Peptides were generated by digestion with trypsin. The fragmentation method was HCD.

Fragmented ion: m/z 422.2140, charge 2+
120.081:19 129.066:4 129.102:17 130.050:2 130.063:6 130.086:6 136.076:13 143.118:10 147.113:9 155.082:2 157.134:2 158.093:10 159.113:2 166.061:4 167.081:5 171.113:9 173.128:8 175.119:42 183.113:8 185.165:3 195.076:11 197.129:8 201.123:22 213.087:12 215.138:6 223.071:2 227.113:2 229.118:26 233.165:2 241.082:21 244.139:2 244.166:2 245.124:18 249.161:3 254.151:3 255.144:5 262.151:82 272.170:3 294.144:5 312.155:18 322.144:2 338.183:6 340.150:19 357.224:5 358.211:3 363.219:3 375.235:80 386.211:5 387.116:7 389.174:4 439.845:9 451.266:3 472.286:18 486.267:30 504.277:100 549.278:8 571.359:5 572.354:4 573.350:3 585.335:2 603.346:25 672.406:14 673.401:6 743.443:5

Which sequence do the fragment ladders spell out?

Neutral mass 842.413 Da (precursor m/z 422.2140, 2+).

y-ion ladder, read starting at the C-terminus, from H2O plus a proton (19.018):
y1 175.119: +156.101 = R
y2 262.151: +87.032 = S
y3 375.235: +113.084 = L/I
y4 504.277: +129.042 = E
y5 603.346: +99.069 = V
What is left from the last y ion to MH+: 240.07 = a gap consistent with C + H

We read the b series from the N-terminus, starting from a proton (1.007):
b2 241.082: +240.075 = a gap consistent with C + H
b3 340.150: +99.068 = V

So far the sequence reads (240.075 Da)VELSR, with masses in place of the unread parts. Each L may be isoleucine.

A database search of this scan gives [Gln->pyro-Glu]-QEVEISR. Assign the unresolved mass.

- [Gln->pyro-Glu]-QE: calculated 240.075, observed 240.075
Peptide mass: 842.413 Da (calculated).

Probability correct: 0.99
Peak labels: y1-NH3 = 158.093 | int IS-CO = 173.128 | y1 = 175.119 | int IS-H2O = 183.113 | int IS = 201.123 | a2 = 213.087 | b2-H2O = 223.071 | int EV = 229.118 | b2 = 241.082 | y2-H2O = 244.139 | y2-NH3 = 245.124 | y2 = 262.151 | a3 = 312.155 | b3 = 340.150 | y3-H2O = 357.224 | y3-NH3 = 358.211 | y3 = 375.235 | y4-H2O = 486.267 | y4 = 504.277 | y5-H2O = 585.335 | y5 = 603.346